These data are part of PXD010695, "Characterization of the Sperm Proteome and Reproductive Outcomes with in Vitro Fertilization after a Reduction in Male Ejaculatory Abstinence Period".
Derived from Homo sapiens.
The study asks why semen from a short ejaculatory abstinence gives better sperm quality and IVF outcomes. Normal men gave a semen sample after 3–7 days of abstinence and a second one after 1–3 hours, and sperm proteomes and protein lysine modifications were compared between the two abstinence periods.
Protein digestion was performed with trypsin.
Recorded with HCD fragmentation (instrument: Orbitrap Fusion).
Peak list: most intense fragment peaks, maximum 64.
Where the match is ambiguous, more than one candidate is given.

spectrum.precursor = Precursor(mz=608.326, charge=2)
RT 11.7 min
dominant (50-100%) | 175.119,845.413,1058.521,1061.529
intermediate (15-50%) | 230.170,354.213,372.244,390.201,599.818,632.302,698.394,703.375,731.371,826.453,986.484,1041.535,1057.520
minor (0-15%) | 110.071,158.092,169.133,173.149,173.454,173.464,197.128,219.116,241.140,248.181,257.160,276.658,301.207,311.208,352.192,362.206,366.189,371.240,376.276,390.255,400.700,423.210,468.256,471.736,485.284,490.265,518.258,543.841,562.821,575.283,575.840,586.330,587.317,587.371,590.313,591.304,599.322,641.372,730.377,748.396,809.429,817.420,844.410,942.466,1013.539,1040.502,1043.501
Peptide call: [+229.1629]-C[+57.0215]QGGVNPVR, almost certain
PTMs: a TMT 6/10/11-plex tag on the N-terminus and carbamidomethylation on C1
Elemental formula: C47[13C]4H87N16[15N]O15S
Calculated mass: 1214.6393 Da
Share of listed intensity explained: 58%
Bonds covered: 8 of 8
From protein: Sortilin (SORT1, Q99523)
Position in protein: 723-731
Taxon: Homo sapiens
Neutral mass: 1214.637 Da
Order not shown by the fragments: none
Annotation: y1-NH3 (158.092); internal-PV-CO (169.133); y1 (175.119); internal-PV (197.128); tag ion (230.170); y2-NH3 (257.160); y3-NH3 (354.213); a1 (362.206); y3 (371.240); b1 (390.201); y4-NH3 (468.256); y4 (485.284); a2 (490.265); b2 (518.258); b3 (575.283); precursor-H2O^2 (599.322); precursor-NH3^2 (599.818); b4 (632.302); y6 (641.372); y7 (698.394); a5 (703.375); b5 (731.371); y8-NH3 (809.429); a6 (817.420); y8 (826.453); b6 (845.413); b7 (942.466); a8 (1013.539); b8 (1041.535)